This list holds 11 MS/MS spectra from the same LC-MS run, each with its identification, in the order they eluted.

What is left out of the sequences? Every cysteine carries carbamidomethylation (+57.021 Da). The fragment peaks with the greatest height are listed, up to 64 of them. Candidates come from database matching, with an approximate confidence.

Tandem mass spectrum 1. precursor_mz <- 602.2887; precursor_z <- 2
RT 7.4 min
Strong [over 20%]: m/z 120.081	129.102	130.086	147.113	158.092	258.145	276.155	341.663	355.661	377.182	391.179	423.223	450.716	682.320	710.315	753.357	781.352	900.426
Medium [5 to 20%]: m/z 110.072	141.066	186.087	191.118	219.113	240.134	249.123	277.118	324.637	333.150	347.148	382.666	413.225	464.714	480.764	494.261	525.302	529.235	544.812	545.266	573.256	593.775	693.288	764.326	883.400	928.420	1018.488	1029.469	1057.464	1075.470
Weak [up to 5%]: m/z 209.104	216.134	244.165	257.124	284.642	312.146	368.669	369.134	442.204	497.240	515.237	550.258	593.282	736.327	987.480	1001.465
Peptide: NAARCHAFEK
Confidence in the match: 0.99
Peaks accounted for: 110.072 (imm. H) | 120.081 (imm. F) | 129.102 (y_1-H2O) | 130.086 (y_1-NH3) | 147.113 (y_1) | 158.092 (a_2) | 186.087 (b_2) | 191.118 (AF-CO internal) | 209.104 (HA internal) | 219.113 (AF internal) | 249.123 (FE-CO internal) | 257.124 (b_3) | 258.145 (y_2-H2O) | 276.155 (y_2) | 277.118 (FE internal) | 347.148 (b_6-NH3 2+) | 355.661 (b_6 2+) | 369.134 (CHA internal) | 382.666 (b_7-NH3 2+) | 391.179 (b_7 2+) | 413.225 (b_4) | 423.223 (y_3) | 464.714 (b_8 2+) | 494.261 (y_4) | 529.235 (b_9 2+) | 545.266 (y_9 2+) | 573.256 (b_5) | 593.282 (prec-H2O 2+) | 593.775 (prec-NH3 2+) | 682.320 (a_6) | 693.288 (b_6-NH3) | 710.315 (b_6) | 753.357 (a_7) | 764.326 (b_7-NH3) | 781.352 (b_7) | 900.426 (a_8) | 928.420 (b_8) | 1001.465 (y_8-NH3) | 1018.488 (y_8) | 1029.469 (a_9) | 1057.464 (b_9)

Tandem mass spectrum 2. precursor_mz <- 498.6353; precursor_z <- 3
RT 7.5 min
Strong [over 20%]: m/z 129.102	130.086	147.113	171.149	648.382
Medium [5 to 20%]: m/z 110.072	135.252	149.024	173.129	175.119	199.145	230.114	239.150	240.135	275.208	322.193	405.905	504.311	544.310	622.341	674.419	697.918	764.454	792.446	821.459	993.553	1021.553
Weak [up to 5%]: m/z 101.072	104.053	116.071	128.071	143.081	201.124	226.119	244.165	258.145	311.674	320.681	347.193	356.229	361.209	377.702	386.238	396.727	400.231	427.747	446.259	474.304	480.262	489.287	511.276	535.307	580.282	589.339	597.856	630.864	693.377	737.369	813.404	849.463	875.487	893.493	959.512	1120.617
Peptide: VVTVRHQAVTQKK
Confidence in the match: 0.99
Peaks accounted for: 101.072 (imm. Q) | 110.072 (imm. H) | 129.102 (y_1-H2O) | 130.086 (y_1-NH3) | 147.113 (y_1) | 171.149 (a_2) | 199.145 (b_2) | 275.208 (y_2) | 386.238 (y_3-NH3) | 446.259 (b_8 2+) | 504.311 (y_4) | 589.339 (y_10-NH3 2+) | 597.856 (y_10 2+) | 648.382 (y_11 2+) | 674.419 (y_6) | 697.918 (y_12 2+)

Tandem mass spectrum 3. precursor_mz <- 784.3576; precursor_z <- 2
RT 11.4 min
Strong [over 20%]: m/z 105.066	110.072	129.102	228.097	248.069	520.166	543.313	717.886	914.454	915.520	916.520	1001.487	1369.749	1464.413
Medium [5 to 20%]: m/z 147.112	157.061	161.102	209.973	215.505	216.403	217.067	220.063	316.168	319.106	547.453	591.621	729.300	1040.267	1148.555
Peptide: SCATFSSSHRYHK
Confidence in the match: 0.99
Peaks accounted for: 110.072 (imm. H) | 129.102 (y_1-H2O) | 147.112 (y_1) | 248.069 (b_2) | 319.106 (b_3) | 914.454 (y_7) | 1001.487 (y_8) | 1148.555 (y_9)

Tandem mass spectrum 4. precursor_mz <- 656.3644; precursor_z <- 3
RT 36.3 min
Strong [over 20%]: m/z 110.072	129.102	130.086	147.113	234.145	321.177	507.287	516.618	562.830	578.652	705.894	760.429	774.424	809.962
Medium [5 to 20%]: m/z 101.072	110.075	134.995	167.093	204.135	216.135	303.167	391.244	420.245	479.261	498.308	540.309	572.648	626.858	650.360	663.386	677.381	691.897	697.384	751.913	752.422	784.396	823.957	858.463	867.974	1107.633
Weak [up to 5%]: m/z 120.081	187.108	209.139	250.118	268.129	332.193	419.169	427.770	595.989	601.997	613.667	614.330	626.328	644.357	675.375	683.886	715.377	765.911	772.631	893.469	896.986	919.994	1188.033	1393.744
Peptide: IQRNLRTLEQTGHVSSK
Confidence in the match: 0.99
Peaks accounted for: 101.072 (imm. Q) | 110.072 (imm. H) | 129.102 (y_1-H2O) | 130.086 (y_1-NH3) | 147.113 (y_1) | 187.108 (VS internal) | 216.135 (y_2-H2O) | 234.145 (y_2) | 303.167 (y_3-H2O) | 321.177 (y_3) | 391.244 (b_6 2+) | 420.245 (y_4) | 498.308 (b_8 2+) | 562.830 (b_9 2+) | 614.330 (y_6) | 626.858 (b_10 2+) | 650.360 (prec-H2O 3+) | 677.381 (b_11 2+) | 697.384 (b_12-NH3 2+) | 705.894 (b_12 2+) | 715.377 (y_7) | 765.911 (b_13-NH3 2+) | 774.424 (b_13 2+) | 823.957 (b_14 2+) | 858.463 (b_15-H2O 2+) | 1107.633 (b_9-NH3) | 1393.744 (b_12-NH3)

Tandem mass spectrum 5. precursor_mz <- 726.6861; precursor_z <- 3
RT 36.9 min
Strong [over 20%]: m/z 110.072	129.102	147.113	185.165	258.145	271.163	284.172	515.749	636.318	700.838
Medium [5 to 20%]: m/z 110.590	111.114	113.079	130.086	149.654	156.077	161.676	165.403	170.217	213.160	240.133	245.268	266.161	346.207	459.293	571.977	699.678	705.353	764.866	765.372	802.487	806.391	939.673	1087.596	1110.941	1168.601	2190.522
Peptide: RRLDGESSELQEQM[Oxidation]VEQK
Confidence in the match: 0.90
Peaks accounted for: 129.102 (y_1-H2O) | 130.086 (y_1-NH3) | 147.113 (y_1) | 258.145 (y_2-NH3) | 271.163 (b_4 2+) | 515.749 (b_9 2+) | 636.318 (b_11 2+) | 700.838 (b_12 2+) | 705.353 (prec-CH4SO 3+) | 764.866 (b_13 2+) | 765.372 (b_13 2+ 13C)

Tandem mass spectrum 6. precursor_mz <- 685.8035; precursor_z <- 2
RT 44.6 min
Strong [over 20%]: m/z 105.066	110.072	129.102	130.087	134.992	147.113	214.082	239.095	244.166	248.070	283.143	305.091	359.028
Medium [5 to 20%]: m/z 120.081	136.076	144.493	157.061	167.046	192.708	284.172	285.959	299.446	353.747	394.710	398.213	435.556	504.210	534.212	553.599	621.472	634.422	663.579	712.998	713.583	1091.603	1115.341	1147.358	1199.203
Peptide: SCGFMVYQNHK
Confidence in the match: 0.99
Peaks accounted for: 110.072 (imm. H) | 120.081 (imm. F) | 129.102 (y_1-H2O) | 130.087 (y_1-NH3) | 136.076 (imm. Y) | 147.113 (y_1) | 248.070 (b_2) | 284.172 (y_2) | 305.091 (b_3) | 394.710 (y_6 2+) | 398.213 (y_3)

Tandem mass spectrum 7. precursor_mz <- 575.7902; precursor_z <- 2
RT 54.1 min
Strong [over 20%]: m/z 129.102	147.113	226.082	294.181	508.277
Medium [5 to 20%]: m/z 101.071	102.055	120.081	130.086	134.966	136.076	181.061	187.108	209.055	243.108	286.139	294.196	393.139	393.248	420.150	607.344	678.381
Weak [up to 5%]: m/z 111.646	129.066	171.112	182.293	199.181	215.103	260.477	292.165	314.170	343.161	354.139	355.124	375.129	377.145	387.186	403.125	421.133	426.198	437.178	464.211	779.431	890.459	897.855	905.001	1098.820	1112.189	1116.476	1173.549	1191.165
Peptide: ENQTAVDVFK
Confidence in the match: 0.99
Peaks accounted for: 101.071 (imm. Q) | 102.055 (a_1) | 120.081 (imm. F) | 129.102 (y_1-H2O) | 130.086 (y_1-NH3) | 147.113 (y_1) | 171.112 (AV internal) | 187.108 (VD-CO internal) | 215.103 (VD internal) | 226.082 (b_2-H2O) | 243.108 (NQ internal) | 286.139 (AVD internal) | 294.181 (y_2) | 314.170 (VDV internal) | 354.139 (b_3-H2O) | 355.124 (b_3-NH3) | 387.186 (TAVD internal) | 393.248 (y_3) | 508.277 (y_4) | 607.344 (y_5) | 678.381 (y_6) | 779.431 (y_7) | 890.459 (y_8-NH3)

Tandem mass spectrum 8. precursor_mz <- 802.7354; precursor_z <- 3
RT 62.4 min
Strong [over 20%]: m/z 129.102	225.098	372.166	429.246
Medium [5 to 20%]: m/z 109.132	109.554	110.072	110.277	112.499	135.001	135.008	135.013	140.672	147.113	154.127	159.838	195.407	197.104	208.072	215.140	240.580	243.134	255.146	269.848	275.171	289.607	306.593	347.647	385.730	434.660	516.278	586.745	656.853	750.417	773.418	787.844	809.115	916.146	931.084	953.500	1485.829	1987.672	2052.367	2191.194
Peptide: SHFESSTVRVESTSVGSISPGGAK
Confidence in the match: 0.90
Peaks accounted for: 110.072 (imm. H) | 129.102 (y_1-H2O) | 147.113 (y_1) | 197.104 (a_2) | 225.098 (b_2) | 275.171 (y_3) | 372.166 (b_3) | 429.246 (y_5) | 516.278 (y_6) | 773.418 (y_9) | 953.500 (y_20 2+)

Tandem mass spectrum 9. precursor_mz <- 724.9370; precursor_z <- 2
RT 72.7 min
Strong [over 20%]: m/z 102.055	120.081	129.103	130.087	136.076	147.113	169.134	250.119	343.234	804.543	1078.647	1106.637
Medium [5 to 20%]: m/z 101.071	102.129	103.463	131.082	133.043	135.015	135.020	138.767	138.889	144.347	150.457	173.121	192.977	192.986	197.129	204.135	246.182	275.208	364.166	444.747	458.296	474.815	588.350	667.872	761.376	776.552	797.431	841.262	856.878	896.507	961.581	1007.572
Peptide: [Acetyl]-MEPLRKPLVPVK
Confidence in the match: 0.90
Peaks accounted for: 102.055 (imm. E) | 129.103 (y_1-H2O) | 130.087 (y_1-NH3) | 147.113 (y_1) | 246.182 (y_2) | 343.234 (y_3) | 797.431 (b_6) | 1007.572 (b_8) | 1078.647 (a_9) | 1106.637 (b_9)

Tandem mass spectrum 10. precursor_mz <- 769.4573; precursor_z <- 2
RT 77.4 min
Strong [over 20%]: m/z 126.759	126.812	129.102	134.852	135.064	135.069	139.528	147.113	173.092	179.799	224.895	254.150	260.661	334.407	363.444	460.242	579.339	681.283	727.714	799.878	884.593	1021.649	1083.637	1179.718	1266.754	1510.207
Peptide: ATVSASHIIRIIEK
Confidence in the match: 0.90
Peaks accounted for: 129.102 (y_1-H2O) | 147.113 (y_1) | 173.092 (b_2) | 254.150 (b_3-H2O) | 884.593 (y_7) | 1021.649 (y_8) | 1179.718 (y_10) | 1266.754 (y_11)

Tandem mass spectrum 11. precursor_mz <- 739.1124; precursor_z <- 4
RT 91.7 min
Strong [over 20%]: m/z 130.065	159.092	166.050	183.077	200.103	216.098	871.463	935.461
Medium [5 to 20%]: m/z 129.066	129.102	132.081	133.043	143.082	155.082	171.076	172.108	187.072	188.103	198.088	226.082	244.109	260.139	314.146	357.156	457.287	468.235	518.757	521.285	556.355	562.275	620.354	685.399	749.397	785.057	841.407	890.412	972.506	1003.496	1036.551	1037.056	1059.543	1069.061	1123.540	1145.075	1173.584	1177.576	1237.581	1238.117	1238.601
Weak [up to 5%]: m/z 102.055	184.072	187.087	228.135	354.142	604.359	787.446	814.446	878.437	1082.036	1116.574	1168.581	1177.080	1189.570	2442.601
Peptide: AQNTWGCGSSLRTALINSTGEEVAM[Oxidation]RK
Confidence in the match: 0.90
Peaks accounted for: 102.055 (imm. E) | 129.102 (y_1-H2O) | 133.043 (imm. C(cam)) | 159.092 (imm. W) | 172.108 (a_2) | 183.077 (b_2-NH3) | 187.072 (GE internal) | 188.103 (NT-CO internal) | 198.088 (NT-H2O internal) | 200.103 (b_2) | 216.098 (NT internal) | 228.135 (IN internal) | 244.109 (WG internal) | 314.146 (b_3) | 457.287 (y_4-CH4SO) | 468.235 (y_8 2+) | 518.757 (y_9 2+) | 521.285 (y_4) | 556.355 (y_5-CH4SO) | 562.275 (y_10 2+) | 620.354 (y_5) | 685.399 (y_6-CH4SO) | 749.397 (y_6) | 785.057 (y_22 3+) | 814.446 (y_7-CH4SO) | 871.463 (y_8-CH4SO) | 878.437 (y_7) | 935.461 (y_8) | 972.506 (y_9-CH4SO) | 1059.543 (y_20-H2O 2+) | 1123.540 (y_10) | 1145.075 (y_22-CH4SO 2+) | 1173.584 (y_11-CH4SO) | 1177.080 (y_22 2+) | 1237.581 (y_11)

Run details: Sample species: Mus musculus. Sample conditions: fraction: SAX fraction pH 11. Protein cleavage by trypsin. Fragmentation method: HCD.